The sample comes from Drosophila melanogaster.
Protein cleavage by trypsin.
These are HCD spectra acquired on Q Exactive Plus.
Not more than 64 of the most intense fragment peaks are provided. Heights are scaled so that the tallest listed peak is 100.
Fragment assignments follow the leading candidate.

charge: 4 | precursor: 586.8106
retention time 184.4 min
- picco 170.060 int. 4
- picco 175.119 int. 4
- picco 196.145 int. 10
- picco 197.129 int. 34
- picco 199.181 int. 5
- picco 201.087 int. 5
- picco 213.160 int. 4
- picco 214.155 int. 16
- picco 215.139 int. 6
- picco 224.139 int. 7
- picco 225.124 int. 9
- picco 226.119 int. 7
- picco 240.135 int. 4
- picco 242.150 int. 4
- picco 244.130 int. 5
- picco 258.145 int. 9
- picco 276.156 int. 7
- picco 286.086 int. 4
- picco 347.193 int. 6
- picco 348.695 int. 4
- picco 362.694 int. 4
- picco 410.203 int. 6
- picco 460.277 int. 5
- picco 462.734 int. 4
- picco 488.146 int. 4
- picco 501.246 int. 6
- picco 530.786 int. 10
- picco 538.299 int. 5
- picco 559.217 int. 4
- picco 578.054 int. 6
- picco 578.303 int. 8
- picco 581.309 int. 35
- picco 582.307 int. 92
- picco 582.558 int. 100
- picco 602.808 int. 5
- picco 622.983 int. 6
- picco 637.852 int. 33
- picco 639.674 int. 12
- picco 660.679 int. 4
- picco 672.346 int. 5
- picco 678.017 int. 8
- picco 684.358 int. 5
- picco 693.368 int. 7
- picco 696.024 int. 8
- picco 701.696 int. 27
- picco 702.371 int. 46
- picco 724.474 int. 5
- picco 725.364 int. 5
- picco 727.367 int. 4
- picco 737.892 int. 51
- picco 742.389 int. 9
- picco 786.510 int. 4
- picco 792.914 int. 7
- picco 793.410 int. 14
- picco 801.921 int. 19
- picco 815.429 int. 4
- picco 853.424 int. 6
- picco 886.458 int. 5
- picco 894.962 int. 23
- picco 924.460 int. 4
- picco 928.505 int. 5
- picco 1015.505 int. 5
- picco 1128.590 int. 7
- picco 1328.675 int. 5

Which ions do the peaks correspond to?
276.156 -> y2 | 347.193 -> y3 | 460.277 -> y4 | 530.786 -> y9²⁺ | 581.309 -> y10²⁺ | 637.852 -> y11²⁺ | 702.371 -> y12²⁺ | 737.892 -> y13²⁺ | 801.921 -> y14²⁺ | 894.962 -> y15²⁺ | 639.674 -> y16³⁺ | 678.017 -> y17³⁺ | 701.696 -> y18³⁺ | 242.150 -> b2 | 742.389 -> b6 | 258.145 -> y2-H2O | 693.368 -> y12-H2O²⁺ | 792.914 -> y14-H2O²⁺ | 793.410 -> y14-NH3²⁺ | 224.139 -> b2-H2O | 225.124 -> b2-NH3 | 410.203 -> b4-H2O | 538.299 -> b5-H2O | 725.364 -> b6-NH3 | 362.694 -> b6-H2O²⁺ | 853.424 -> b7-NH3 | 924.460 -> b8-NH3 | 462.734 -> b8-NH3²⁺ | 727.367 -> b13-NH3²⁺ | 214.155 -> a2 | 582.307 -> precursor-H2O⁴⁺ | 582.558 -> precursor-NH3⁴⁺ | 197.129 -> internal-LT-H2O | 201.087 -> internal-AE | 215.139 -> internal-LT | 244.130 -> internal-DK | 501.246 -> internal-ADKW

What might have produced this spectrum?
QLADKWQAELTSVREELAEK
Conf.: very high

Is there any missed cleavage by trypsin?
Yes; the enzyme missed 2, after K5 and R14.